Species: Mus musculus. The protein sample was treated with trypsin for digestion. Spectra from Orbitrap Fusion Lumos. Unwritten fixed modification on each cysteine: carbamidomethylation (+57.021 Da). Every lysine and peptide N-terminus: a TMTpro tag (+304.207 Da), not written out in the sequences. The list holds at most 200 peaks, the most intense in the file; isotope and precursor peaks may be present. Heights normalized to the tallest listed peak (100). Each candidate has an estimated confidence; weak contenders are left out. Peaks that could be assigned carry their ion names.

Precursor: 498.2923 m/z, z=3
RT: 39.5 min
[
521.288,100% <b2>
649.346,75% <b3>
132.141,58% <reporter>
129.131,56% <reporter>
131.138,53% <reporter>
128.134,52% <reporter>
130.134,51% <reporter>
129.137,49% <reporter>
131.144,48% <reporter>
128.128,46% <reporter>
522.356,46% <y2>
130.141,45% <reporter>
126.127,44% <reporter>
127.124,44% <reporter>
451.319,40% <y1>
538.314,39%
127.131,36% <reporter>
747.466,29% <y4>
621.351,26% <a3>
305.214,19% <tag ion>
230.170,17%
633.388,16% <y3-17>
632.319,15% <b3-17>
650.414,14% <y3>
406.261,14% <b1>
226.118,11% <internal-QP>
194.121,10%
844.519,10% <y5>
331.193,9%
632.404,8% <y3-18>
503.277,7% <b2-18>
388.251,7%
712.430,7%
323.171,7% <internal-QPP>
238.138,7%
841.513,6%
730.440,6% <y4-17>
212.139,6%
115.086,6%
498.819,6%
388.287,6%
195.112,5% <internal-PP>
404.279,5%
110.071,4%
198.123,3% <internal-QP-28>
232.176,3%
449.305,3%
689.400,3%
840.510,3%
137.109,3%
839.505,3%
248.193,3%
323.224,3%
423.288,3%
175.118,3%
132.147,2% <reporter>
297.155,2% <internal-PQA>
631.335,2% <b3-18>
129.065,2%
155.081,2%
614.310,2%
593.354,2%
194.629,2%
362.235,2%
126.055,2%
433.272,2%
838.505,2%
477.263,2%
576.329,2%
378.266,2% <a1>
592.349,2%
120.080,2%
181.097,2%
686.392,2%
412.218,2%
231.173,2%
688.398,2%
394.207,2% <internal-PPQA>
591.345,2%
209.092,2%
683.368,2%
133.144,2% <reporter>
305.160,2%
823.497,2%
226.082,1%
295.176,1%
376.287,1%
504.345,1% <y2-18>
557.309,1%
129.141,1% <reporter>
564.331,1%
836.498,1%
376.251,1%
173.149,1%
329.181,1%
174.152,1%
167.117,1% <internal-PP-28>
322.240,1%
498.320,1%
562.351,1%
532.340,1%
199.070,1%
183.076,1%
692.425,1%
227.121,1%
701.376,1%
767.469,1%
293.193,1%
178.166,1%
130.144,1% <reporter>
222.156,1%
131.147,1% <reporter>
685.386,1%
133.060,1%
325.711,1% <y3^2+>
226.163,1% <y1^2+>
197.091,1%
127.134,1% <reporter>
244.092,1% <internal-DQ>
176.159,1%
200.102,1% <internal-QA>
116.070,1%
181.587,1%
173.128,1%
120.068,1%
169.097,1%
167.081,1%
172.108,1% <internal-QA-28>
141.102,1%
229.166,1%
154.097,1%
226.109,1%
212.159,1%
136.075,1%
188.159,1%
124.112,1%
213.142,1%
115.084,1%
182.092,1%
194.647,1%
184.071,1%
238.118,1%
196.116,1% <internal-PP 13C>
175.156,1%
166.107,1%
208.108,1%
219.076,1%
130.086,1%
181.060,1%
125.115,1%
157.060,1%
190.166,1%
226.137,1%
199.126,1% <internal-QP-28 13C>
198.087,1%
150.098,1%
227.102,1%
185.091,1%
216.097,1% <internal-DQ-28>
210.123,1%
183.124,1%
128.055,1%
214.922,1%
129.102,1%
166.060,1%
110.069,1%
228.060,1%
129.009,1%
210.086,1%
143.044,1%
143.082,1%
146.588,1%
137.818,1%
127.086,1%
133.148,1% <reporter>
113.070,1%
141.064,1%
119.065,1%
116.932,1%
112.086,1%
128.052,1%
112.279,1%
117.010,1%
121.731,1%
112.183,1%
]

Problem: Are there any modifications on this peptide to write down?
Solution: No, none.

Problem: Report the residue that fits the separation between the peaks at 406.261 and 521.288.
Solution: A residue mass of 115.027, that of aspartate (D), matches the observed gap of 115.027.

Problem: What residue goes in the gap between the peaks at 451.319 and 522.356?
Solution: The two peaks differ by 71.037; this matches alanine (A), residue mass 71.037.

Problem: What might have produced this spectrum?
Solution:
1. TDQPPQAK, 99%

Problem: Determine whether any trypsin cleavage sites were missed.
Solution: The peptide contains none.

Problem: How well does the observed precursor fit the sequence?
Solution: The error is +0.6 ppm, given a calculated m/z of 498.2920.

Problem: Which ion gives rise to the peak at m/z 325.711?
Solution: m/z 325.711 is identified as y3^2+, representing the last 3 residues (QAK), charge 2+.